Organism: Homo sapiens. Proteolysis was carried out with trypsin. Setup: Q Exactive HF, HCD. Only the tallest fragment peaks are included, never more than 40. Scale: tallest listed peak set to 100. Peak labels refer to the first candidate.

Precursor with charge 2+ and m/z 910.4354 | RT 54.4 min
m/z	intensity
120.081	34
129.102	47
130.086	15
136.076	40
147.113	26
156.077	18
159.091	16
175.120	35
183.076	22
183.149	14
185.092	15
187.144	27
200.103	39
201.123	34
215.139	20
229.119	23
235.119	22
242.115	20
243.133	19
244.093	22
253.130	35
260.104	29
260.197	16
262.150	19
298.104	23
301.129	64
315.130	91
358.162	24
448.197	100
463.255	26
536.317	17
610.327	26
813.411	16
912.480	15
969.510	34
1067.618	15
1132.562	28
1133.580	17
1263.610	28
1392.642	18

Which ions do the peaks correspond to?
147.113  y1
260.197  y2
536.317  y4
813.411  y6
912.480  y7
969.510  y8
1132.562  y9
1263.610  y10
1392.642  y11
200.103  b2
315.130  b3
129.102  y1-H2O
130.086  y1-NH3
183.076  b2-NH3
298.104  b3-NH3
201.123  int DL-CO
215.139  int LE-CO
229.119  int DL
243.133  int LE
244.093  int QD
358.162  int DLE
120.081  imm. F
136.076  imm. Y

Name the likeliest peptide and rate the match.
#1 AQDLEMYGVNYFEIK, 0.99